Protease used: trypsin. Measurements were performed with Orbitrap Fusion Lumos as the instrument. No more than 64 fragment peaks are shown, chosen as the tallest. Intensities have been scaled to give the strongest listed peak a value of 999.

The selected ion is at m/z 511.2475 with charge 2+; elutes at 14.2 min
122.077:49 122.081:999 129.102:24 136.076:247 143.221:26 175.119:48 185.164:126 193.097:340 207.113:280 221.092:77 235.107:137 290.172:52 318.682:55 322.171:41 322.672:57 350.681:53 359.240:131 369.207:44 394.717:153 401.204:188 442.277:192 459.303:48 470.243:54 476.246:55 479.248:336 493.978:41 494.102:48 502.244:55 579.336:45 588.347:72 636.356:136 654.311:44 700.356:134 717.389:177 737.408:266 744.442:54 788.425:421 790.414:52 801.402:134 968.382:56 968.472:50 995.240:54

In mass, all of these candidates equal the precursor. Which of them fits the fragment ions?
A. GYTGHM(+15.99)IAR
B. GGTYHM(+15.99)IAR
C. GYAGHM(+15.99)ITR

GYTGHM(+15.99)IAR, listed as A. How many b and y ions match? 8 for A, 3 for B and 4 for C.

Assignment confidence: 99%
Assigned peaks: 193.097 -> a2, 479.248 -> p-CH4SO 2+, 737.408 -> y7-CH4SO, 136.076 -> imm(Y), 442.277 -> y4-CH4SO, 401.204 -> y7 2+, 636.356 -> y6-CH4SO, 801.402 -> y7, 700.356 -> y6, 359.240 -> y3, 221.092 -> b2, 318.682 -> y6-CH4SO 2+, 502.244 -> p-H2O 2+, 350.681 -> y6 2+, 290.172 -> y5-CH4SO 2+, 175.119 -> y1, 579.336 -> y5-CH4SO, 369.207 -> y7-CH4SO 2+, 322.171 -> y5 2+
Likely co-fragmented peptide: AYAEEKVGR [z=2] - 235.107 -> b2, 459.303 -> y4, 588.347 -> y5, 717.389 -> y6, 788.425 -> y7